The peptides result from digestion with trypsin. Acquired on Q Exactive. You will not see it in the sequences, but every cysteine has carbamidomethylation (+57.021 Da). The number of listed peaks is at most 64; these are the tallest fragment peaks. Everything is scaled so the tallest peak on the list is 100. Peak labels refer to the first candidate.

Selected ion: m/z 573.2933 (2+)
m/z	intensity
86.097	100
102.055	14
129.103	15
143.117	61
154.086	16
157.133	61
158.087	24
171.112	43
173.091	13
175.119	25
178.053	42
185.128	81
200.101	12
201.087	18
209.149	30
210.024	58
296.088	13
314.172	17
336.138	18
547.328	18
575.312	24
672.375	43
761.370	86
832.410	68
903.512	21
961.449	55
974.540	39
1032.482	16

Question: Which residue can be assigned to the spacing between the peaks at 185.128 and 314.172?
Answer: Observed 129.044, residue mass 129.043, matched to glutamate (E).

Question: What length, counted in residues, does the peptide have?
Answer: Its length is 11 residues.

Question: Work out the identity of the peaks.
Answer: 86.097 (imm(L/I)); 102.055 (imm(E)); 157.133 (a2); 173.091 (int(AE-CO)); 175.119 (y1); 185.128 (b2); 201.087 (int(AE)); 314.172 (b3); 575.312 (y5); 761.370 (y7); 832.410 (y8); 961.449 (y9); 1032.482 (y10)

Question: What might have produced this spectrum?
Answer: LAEAGETDLAR [99%]

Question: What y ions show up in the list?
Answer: y1, y5, y7, y8, y9 and y10.

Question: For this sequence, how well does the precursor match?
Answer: The theoretical value, m/z 573.2935, yields a relative error of -0.3 ppm.

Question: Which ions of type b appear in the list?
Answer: b2 and b3.

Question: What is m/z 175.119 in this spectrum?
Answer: At m/z 175.119 the ion is y1, which denotes the last residue (R), charge 1+.